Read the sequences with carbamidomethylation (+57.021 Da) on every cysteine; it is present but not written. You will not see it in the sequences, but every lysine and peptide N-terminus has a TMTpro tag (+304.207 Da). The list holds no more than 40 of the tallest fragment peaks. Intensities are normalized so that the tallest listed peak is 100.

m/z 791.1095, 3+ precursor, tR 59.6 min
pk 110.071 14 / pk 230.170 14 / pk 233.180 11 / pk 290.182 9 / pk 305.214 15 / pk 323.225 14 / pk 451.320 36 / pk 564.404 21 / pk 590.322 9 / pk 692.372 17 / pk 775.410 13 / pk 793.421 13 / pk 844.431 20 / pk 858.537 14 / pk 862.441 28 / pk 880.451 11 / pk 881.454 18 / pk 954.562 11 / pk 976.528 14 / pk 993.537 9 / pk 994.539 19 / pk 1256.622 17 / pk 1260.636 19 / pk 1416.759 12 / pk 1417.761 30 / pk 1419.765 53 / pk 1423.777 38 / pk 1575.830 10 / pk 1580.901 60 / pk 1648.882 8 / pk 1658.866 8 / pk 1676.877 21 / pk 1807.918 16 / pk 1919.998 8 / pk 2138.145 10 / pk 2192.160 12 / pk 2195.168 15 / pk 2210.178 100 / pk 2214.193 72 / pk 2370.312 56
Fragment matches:
- cleaved tag, 305.214
- y1, 451.320
- y2, 564.404
- b5-NH3, 858.537
- y6, 954.562
- b11, 1417.761
- b13, 1575.830
- a14, 1648.882
- b14-H2O, 1658.866
- b14, 1676.877
- b15, 1807.918
Candidate peptides:
* TSILRPGGSEDASTMLK (0.90)
Modifications: only the fixed ones
Formula: C89[13C]14H177N23[15N]4O33S
Precursor error: -0.3 ppm
Backbone bonds with an ion: 5 of 16
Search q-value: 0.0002
From protein: Thimet oligopeptidase (Thop1, P24155)
Measured neutral mass: 2370.307 Da
Order not shown by the fragments: T1-D11, A12-S13

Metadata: Taxon: Rattus norvegicus. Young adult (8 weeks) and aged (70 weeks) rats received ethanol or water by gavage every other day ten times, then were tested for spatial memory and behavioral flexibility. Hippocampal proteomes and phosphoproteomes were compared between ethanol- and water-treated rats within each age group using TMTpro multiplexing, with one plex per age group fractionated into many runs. Sample conditions: material: hippocampus; time: aged (70 weeks old at start); tmt mix: ethanol gavage and water gavage rats; fraction: 9. Protease for the digest: trypsin. Which instrument? Q Exactive HF.